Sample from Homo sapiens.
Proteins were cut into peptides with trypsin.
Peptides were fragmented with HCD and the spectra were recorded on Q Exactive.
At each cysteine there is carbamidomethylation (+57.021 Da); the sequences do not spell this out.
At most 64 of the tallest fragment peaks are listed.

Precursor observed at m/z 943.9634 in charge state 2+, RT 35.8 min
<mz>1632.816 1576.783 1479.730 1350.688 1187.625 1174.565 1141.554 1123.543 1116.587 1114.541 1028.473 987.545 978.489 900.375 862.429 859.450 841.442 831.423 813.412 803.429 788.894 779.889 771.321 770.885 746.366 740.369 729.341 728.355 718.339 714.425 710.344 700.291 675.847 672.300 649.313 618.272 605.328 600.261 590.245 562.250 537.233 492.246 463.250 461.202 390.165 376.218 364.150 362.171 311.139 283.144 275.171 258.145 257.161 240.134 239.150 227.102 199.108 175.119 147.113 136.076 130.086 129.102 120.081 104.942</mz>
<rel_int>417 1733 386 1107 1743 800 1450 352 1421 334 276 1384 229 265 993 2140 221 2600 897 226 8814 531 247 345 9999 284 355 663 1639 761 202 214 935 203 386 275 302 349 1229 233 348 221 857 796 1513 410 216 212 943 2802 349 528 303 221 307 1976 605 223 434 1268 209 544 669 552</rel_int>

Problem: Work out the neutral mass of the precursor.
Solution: 1885.912 Da, where the mass equals 2 times (m/z − 1.00728).

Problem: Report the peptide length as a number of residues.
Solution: Residues: 16.

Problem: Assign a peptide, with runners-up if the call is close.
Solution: YFPEYAEKIPGESTQK
Estimated confidence: 99%

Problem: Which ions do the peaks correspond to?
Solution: 746.366 y(7) | 788.894 y(14) 2+ | 283.144 a(2) | 859.450 y(8) | 227.102 int(PE) | 1187.625 y(11) | 1576.783 y(14) | 718.339 int(PEYAEK) | 390.165 int(PEY) | 1141.554 b(9) | 1116.587 y(10) | 987.545 y(9) | 136.076 immonium Y | 590.245 int(PEYAE) | 1350.688 y(12) | 862.429 y(15) 2+ | 311.139 b(2) | 675.847 y(12) 2+ | 463.250 y(4) | 461.202 int(PEYA) | 120.081 immonium F | 728.355 y(7)-H2O | 199.108 int(PE-CO) | 129.102 y(1)-H2O | 779.889 y(14)-H2O 2+ | 258.145 y(2)-NH3 | 147.113 y(1) | 376.218 y(3) | 649.313 y(6) | 1479.730 y(13) | 729.341 y(7)-NH3 | 1123.543 b(9)-H2O | 275.171 y(2) | 600.261 int(PGESTQ) | 537.233 b(4) | 257.161 y(2)-H2O | 740.369 y(13) 2+ | 1028.473 b(8) | 900.375 b(7) | 841.442 y(8)-H2O | 492.246 int(YAEK) | 364.150 int(EYA) | 700.291 b(5) | 130.086 y(1)-NH3 | 672.300 a(5)

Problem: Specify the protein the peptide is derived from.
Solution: Omega-amidase NIT2 (NIT2, Q9NQR4), residues 53 to 68.

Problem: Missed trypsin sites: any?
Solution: 1 altogether: after K8.